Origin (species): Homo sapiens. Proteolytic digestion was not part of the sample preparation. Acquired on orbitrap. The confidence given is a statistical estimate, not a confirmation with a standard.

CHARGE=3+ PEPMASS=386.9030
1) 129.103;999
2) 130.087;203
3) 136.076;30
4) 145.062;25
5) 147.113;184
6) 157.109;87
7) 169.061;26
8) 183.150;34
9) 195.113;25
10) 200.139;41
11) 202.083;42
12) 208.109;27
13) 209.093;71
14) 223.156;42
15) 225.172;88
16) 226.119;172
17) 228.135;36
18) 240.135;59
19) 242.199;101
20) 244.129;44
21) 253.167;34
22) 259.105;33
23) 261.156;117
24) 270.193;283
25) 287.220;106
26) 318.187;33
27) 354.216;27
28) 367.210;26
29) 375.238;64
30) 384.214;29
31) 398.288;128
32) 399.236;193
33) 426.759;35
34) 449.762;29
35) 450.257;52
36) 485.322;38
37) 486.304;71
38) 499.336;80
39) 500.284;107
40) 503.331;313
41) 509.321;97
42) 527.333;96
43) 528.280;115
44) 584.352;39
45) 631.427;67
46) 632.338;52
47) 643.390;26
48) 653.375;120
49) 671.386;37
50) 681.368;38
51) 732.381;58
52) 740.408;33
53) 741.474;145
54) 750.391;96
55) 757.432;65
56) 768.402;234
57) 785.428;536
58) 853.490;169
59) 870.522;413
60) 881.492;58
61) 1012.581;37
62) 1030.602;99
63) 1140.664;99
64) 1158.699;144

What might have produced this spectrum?
1) RLEEKSRIK, very strong

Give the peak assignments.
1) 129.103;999 [y1-18]
2) 130.087;203 [y1-17]
3) 136.076;30 [none]
4) 145.062;25 [none]
5) 147.113;184 [y1]
6) 157.109;87 [none]
7) 169.061;26 [none]
8) 183.150;34 [none]
9) 195.113;25 [none]
10) 200.139;41 [y3-17^2+]
11) 202.083;42 [none]
12) 208.109;27 [none]
13) 209.093;71 [none]
14) 223.156;42 [none]
15) 225.172;88 [none]
16) 226.119;172 [none]
17) 228.135;36 [none]
18) 240.135;59 [none]
19) 242.199;101 [a2]
20) 244.129;44 [none]
21) 253.167;34 [b2-17]
22) 259.105;33 [none]
23) 261.156;117 [none]
24) 270.193;283 [b2]
25) 287.220;106 [none]
26) 318.187;33 [none]
27) 354.216;27 [none]
28) 367.210;26 [none]
29) 375.238;64 [none]
30) 384.214;29 [none]
31) 398.288;128 [none]
32) 399.236;193 [b3]
33) 426.759;35 [none]
34) 449.762;29 [none]
35) 450.257;52 [b7^2+]
36) 485.322;38 [y4-18]
37) 486.304;71 [y4-17]
38) 499.336;80 [none]
39) 500.284;107 [a4]
40) 503.331;313 [y4]
41) 509.321;97 [none]
42) 527.333;96 [none]
43) 528.280;115 [b4]
44) 584.352;39 [none]
45) 631.427;67 [y5]
46) 632.338;52 [none]
47) 643.390;26 [none]
48) 653.375;120 [none]
49) 671.386;37 [none]
50) 681.368;38 [none]
51) 732.381;58 [none]
52) 740.408;33 [none]
53) 741.474;145 [none]
54) 750.391;96 [none]
55) 757.432;65 [none]
56) 768.402;234 [none]
57) 785.428;536 [none]
58) 853.490;169 [none]
59) 870.522;413 [none]
60) 881.492;58 [b7-18]
61) 1012.581;37 [none]
62) 1030.602;99 [none]
63) 1140.664;99 [none]
64) 1158.699;144 [p]
Further peaks fit a co-eluting peptide: RLKEGSNINK, 3+, precursor 386.89. Ions: y2 261.156, b3 398.288, b4 527.333, b5 584.352, y6 632.338, b6 671.386, b7 785.428